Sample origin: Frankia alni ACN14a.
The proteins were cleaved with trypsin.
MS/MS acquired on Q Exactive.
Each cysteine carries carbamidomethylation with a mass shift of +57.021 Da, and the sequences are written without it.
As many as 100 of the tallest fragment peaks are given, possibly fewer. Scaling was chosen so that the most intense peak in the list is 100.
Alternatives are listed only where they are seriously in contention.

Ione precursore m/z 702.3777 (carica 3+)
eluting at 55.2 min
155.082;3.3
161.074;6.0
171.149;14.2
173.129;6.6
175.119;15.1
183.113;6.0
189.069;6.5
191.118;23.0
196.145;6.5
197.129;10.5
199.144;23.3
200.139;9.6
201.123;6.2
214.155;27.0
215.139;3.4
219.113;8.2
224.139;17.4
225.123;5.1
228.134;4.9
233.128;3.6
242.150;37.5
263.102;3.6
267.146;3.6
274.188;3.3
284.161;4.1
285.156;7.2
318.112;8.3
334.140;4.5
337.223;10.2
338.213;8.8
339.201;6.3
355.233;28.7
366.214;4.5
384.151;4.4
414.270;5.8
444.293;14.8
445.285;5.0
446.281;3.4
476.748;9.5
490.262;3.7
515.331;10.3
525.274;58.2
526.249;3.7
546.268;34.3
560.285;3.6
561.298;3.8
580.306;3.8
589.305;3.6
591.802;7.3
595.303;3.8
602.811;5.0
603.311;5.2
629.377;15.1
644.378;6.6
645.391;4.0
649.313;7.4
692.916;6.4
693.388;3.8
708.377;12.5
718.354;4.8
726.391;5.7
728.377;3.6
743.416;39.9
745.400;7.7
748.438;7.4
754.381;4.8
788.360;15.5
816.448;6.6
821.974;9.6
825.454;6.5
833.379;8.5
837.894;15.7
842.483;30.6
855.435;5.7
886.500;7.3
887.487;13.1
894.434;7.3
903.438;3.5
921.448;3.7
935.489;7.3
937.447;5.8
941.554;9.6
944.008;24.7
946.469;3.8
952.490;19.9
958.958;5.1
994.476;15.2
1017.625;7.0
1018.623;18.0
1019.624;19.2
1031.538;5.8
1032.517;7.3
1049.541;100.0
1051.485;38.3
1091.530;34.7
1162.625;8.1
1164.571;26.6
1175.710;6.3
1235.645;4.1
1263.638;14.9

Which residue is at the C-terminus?
Arginine [R].

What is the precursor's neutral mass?
It comes to 2104.111 Da, via (m/z − 1.00728) × 3.

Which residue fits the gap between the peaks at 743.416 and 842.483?
Observed difference: 99.067. Matching residue: valine (V). Residue mass: 99.068.

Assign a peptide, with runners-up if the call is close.
AFDEFGRLDIVVNNAGIVR
Posterior probability: 0.99

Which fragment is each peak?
{"y1": 175.12, "a2": 191.12, "b2": 219.11, "y2": 274.19, "b3": 334.14, "y4": 444.29, "y5": 515.33, "b9^2": 526.25, "y6": 629.38, "y7-NH3": 726.39, "y7": 743.42, "y14^2": 748.44, "y15^2": 821.97, "y8-NH3": 825.45, "y8": 842.48, "y16^2": 886.50, "y17-NH3^2": 935.49, "y9": 941.55, "y17^2": 944.01, "b9": 1051.49, "b10": 1164.57, "a11": 1235.65, "b11": 1263.64}
Probable co-eluting peptide: QLIPPFFANAGTK (2+, m/z 702.39): b2 242.15, b3 355.23, y5 490.26, y6 561.30, y8 855.44, y9 952.49, y10 1049.54, y11 1162.63